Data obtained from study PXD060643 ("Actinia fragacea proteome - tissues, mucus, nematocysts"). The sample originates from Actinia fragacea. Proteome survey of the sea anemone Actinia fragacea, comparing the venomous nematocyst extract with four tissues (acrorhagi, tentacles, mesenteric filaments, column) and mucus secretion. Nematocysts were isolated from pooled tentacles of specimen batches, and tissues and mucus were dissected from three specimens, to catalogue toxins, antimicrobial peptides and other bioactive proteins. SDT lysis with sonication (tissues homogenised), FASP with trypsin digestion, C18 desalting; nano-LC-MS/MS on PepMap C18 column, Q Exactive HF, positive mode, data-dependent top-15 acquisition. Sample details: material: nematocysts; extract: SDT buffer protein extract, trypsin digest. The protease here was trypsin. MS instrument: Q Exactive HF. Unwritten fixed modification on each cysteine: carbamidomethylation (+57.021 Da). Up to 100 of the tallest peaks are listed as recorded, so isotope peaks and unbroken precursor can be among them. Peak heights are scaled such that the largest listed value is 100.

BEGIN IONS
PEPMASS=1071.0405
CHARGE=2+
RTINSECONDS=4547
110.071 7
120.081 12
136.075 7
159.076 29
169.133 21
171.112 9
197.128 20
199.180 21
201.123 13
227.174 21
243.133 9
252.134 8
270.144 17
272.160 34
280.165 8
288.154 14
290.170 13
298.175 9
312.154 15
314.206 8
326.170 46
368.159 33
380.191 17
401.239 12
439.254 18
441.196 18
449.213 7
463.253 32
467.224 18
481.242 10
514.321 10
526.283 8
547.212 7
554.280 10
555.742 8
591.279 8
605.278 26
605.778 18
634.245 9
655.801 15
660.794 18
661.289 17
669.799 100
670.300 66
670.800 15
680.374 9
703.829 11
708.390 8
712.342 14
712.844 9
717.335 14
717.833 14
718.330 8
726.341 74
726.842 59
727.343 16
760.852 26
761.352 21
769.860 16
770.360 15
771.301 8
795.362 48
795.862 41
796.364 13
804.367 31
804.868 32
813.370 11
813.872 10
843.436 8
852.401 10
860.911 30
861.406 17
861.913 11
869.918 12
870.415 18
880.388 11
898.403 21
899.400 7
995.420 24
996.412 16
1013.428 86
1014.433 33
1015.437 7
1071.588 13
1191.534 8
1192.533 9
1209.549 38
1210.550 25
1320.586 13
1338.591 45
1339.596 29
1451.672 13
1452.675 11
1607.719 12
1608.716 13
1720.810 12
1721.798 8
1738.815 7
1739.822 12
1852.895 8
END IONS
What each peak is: 290.170 y3 +IGT, 243.133 b2 +EL, 380.191 b3 +H, 467.224 b4 +S, 898.403 b8, 1013.428 b9 +D, 555.742 b10++ +P, 1209.549 b11 +V, 605.278 b11++, 1338.591 b12 +E, 669.799 b12++, 1451.672 b13 +L, 726.341 b13++, 769.860 b14++ +S, 813.370 b15++ +S, 1738.815 b16 +L, 869.918 b16++, 159.076 y2-H2O, 272.160 y3-H2O, 449.213 b4-H2O, 717.335 b7-H2O, 880.388 b8-H2O, 995.420 b9-H2O, 1191.534 b11-H2O, 1320.586 b12-H2O, 660.794 b12-H2O++, 760.852 b14-H2O++, 1607.719 b15-H2O, 1608.716 b15-NH3, 804.367 b15-H2O++, 1720.810 b16-H2O, 860.911 b16-H2O++, 169.133 PV-CO internal, 171.112 IG internal, 197.128 PV internal, 199.180 LI-CO internal, 201.123 LS internal, 227.174 LI internal, 270.144 LSS-H2O internal, 288.154 LSS internal, 312.154 DPV internal, 314.206 SLI internal, 326.170 PVE internal, 401.239 LSSL internal, 439.254 PVEL internal, 441.196 DPVE internal, 526.283 PVELS internal, 547.212 PNGYD internal, 110.071 immonium H, 136.075 immonium Y, 605.778 b11++ isotope, 670.300 b12++ isotope, 670.800 b12++ 2nd isotope, 726.842 b13++ isotope, 727.343 b13++ 2nd isotope, 761.352 b14-H2O++ isotope, 770.360 b14++ isotope, 804.868 b15-H2O++ isotope, 813.872 b15++ isotope, 861.406 b16-H2O++ isotope, 861.913 b16-H2O++ 2nd isotope, 870.415 b16++ isotope, 899.400 b8 isotope, 1014.433 b9 isotope, 1015.437 b9 2nd isotope, 1192.533 b11-H2O isotope, 1210.550 b11 isotope, 1339.596 b12 isotope, 1452.675 b13 isotope, 1739.822 b16 isotope
ID: ELHSPNGYDPVELSSLIIGT (99%)
Calculated mass: 2140.0688 Da
Precursor error: -1.1 ppm
Neutral mass: 2140.066 Da